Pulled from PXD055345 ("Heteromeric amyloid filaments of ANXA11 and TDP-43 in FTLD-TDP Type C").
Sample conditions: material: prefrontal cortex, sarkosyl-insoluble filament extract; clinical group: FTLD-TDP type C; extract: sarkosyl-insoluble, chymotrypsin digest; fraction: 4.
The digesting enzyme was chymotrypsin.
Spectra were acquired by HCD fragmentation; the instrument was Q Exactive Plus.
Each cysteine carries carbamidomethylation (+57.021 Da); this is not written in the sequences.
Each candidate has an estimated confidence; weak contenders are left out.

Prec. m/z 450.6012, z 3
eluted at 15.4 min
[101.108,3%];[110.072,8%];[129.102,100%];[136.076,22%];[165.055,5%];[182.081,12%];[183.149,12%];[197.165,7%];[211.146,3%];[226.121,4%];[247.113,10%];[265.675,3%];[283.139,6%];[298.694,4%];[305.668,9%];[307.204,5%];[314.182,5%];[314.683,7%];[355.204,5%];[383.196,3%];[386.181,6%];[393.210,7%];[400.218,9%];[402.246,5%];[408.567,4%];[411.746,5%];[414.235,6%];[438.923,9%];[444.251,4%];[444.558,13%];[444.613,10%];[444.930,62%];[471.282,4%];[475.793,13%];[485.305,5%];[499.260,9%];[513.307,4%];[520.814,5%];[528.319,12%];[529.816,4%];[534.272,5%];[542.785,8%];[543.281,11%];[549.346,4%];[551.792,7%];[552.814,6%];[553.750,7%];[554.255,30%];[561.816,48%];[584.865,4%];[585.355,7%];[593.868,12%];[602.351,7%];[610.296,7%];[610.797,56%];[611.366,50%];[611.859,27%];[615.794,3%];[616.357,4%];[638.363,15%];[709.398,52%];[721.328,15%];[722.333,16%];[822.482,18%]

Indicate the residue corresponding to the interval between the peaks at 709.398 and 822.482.
A residue mass of 113.084, that of leucine or isoleucine (L/I), matches the observed gap of 113.084.

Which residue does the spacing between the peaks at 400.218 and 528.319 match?
For a gap of 128.101, the match is lysine (K), with residue mass 128.095.

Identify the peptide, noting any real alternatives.
KVGDKIATRKAY
Confidence: 99%

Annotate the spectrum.
m/z 182.081: y1
m/z 638.363: y5
m/z 709.398: y6
m/z 355.204: y6++
m/z 822.482: y7
m/z 411.746: y7++
m/z 475.793: y8++
m/z 561.816: y10++
m/z 400.218: b4
m/z 528.319: b5
m/z 485.305: b9++
m/z 549.346: b10++
m/z 584.865: b11++
m/z 552.814: y10-H2O++
m/z 602.351: y11-H2O++
m/z 211.146: b2-NH3
m/z 383.196: b4-NH3
m/z 101.108: a1
m/z 444.930: precursor-NH3+++
m/z 414.235: int GDKI
m/z 136.076: imm(Y)